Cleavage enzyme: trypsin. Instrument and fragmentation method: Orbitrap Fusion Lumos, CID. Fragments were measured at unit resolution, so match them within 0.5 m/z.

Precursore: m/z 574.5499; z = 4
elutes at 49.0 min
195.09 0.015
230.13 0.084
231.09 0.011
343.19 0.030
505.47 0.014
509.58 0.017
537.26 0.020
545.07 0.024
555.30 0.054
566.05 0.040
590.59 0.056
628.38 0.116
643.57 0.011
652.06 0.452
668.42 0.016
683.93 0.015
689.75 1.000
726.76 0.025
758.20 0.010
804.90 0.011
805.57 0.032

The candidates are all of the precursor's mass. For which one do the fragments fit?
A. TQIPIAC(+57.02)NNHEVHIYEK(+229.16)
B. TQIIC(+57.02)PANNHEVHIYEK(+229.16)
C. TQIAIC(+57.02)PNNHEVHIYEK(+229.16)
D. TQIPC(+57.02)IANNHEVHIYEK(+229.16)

TQIAIC(+57.02)PNNHEVHIYEK(+229.16), listed as C.

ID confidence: confident
Interpreted peaks: b(2) at 230.13 | b(3) at 343.19 | y(12)^3 at 590.59 | y(13)^3 at 628.38 | y(14)^3 at 652.06 | b(12)^2 or y(15)^3 at 689.75